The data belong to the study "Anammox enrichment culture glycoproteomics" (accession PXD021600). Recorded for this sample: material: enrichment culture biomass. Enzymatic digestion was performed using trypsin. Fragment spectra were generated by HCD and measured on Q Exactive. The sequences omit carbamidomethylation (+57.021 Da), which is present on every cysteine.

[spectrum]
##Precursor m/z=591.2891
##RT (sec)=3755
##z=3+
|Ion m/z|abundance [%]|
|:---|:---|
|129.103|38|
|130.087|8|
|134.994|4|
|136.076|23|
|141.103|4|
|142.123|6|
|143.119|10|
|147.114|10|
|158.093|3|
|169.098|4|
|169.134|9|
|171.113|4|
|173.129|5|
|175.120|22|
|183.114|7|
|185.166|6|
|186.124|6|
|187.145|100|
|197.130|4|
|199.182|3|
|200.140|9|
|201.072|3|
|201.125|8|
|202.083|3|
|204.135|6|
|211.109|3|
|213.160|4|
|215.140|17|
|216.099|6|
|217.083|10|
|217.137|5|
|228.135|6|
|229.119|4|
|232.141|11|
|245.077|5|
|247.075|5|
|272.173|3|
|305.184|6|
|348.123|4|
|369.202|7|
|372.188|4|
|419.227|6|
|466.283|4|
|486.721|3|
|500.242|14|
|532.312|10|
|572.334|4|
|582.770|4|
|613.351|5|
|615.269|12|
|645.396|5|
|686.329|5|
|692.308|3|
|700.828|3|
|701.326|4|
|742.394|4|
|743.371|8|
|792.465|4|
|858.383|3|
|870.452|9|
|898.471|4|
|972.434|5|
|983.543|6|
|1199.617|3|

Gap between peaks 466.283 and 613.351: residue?
The observed gap, 147.068, agrees with the residue mass of phenylalanine (F), 147.068.

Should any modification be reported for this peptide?
None to report.

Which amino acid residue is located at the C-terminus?
R, arginine.

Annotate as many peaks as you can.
{"imm Y": 136.076, "y1-NH3": 158.093, "y1": 175.120, "a2": 187.145, "b2-H2O": 197.130, "b2": 215.140, "y3": 466.283, "int ELQE": 500.242, "y4": 613.351, "y5": 742.394, "y6": 870.452, "y7": 983.543, "y9": 1199.617}

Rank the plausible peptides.
TIDENSELQEFYKR
Estimated confidence: 99%
Next best: none close